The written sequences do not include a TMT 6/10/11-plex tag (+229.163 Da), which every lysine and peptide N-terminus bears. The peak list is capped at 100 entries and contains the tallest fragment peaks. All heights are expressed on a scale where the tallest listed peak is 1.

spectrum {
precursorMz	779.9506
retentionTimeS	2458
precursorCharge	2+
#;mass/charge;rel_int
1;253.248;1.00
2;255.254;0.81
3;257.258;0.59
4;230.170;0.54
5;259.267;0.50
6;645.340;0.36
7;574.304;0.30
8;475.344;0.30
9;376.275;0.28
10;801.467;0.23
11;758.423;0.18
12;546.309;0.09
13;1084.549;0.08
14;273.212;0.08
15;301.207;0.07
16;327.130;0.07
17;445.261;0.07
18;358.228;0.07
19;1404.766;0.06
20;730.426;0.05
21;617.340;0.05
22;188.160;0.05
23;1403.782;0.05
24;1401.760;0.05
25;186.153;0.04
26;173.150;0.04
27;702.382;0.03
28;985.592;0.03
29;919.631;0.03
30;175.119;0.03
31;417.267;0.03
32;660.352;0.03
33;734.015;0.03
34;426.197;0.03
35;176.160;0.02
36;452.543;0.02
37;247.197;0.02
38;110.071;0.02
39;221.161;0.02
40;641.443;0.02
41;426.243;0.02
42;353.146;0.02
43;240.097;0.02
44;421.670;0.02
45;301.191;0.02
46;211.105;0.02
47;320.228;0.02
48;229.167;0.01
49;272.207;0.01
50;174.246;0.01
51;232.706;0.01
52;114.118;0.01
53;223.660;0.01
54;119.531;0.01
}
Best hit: AGSEALPNDVK, probability 99%
Monoisotopic mass: 1557.8768 Da
Precursor error: +6.3 ppm
Share of listed intensity explained: 43%
Observed mass: 1557.887 Da
Stretches of unproven order: P7-D9
Fragment ions: 230.170: intact tag, 273.212: a1, 301.207: b1, 327.130: int PND, 358.228: b2, 376.275: y1, 417.267: a3, 426.197: int PNDV, 445.261: b3, 475.344: y2, 546.309: a4, 574.304: b4, 645.340: b5, 730.426: a6, 758.423: b6, 801.467: y5, 985.592: y7, 1084.549: b9

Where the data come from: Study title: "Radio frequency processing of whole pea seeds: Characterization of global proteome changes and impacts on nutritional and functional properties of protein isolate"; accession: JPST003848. The material is from Lathyrus oleraceus subsp. oleraceus. Sample details: material: seed protein isolate. The protease here was trypsin. The data come from Q Exactive.